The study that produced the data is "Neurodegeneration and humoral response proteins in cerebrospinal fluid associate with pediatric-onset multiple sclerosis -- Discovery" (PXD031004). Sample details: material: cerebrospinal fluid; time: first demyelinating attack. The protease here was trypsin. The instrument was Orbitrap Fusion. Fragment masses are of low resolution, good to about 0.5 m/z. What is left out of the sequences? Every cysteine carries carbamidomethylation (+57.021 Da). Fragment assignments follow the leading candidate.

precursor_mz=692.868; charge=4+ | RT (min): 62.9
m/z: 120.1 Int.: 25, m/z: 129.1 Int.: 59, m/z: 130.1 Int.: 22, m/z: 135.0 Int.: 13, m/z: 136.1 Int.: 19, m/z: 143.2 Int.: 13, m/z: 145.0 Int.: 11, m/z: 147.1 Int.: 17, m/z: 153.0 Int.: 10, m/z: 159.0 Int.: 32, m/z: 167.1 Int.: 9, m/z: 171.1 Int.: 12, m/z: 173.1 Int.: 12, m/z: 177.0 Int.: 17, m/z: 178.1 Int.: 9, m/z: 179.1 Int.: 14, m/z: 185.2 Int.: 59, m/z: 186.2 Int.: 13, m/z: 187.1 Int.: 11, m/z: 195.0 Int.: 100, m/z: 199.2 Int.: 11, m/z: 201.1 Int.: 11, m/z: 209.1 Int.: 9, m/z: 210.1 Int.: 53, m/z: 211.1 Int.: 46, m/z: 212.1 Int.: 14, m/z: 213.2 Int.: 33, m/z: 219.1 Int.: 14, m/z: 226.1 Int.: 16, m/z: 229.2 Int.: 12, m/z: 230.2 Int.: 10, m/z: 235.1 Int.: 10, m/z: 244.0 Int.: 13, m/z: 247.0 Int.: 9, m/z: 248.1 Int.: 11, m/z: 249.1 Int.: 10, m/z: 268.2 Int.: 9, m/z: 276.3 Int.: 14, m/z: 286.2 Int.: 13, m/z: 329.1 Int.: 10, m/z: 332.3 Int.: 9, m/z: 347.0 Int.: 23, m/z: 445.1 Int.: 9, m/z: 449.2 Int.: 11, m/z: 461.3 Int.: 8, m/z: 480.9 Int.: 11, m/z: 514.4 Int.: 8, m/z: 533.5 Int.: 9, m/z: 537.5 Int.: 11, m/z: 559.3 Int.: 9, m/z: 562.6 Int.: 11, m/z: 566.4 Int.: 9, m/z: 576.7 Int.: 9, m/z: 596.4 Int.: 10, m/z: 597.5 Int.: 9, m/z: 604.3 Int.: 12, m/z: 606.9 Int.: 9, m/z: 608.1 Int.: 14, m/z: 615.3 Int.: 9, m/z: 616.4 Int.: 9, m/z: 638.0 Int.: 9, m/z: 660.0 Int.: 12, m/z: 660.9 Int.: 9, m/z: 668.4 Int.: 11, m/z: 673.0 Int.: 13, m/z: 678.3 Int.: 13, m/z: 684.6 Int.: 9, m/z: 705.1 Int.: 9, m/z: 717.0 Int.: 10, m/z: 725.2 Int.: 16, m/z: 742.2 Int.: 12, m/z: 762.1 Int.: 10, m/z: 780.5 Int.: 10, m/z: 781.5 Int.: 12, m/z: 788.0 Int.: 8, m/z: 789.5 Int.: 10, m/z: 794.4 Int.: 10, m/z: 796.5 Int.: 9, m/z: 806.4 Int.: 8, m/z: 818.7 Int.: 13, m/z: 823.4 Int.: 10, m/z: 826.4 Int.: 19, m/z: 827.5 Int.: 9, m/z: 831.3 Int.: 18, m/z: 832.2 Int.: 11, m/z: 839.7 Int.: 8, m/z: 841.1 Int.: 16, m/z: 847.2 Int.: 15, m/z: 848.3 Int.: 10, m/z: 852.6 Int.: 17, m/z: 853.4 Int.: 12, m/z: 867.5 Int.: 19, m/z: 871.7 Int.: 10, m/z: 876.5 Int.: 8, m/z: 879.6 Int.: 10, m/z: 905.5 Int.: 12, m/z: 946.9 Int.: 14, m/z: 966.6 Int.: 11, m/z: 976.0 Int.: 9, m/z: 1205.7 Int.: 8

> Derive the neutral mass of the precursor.
Subtract 1.00728 from the m/z and multiply the result by 4: 2767.443 Da.

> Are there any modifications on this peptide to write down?
Yes, report oxidation on M21.

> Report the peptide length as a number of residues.
Its length is 24 residues.

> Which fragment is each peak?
{"y(1)-H2O": 129.1, "y(1)": 147.1, "Imm-W": 159.0, "a(2)": 185.2, "b(2)-H2O": 195.0, "b(2)": 213.2, "a(3)": 286.2, "y(3)": 332.3, "y(4)-H2O": 461.3, "b(11)++": 604.3, "y(6)": 678.3, "y(13)++": 781.5, "y(7)": 806.4, "b(15)++": 839.7, "y(8)": 905.5, "b(9)": 966.6, "y(10)": 1205.7}

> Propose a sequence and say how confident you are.
VLTGNPRLDLQEINNWVQAQM(+15.99)KGK [0.99]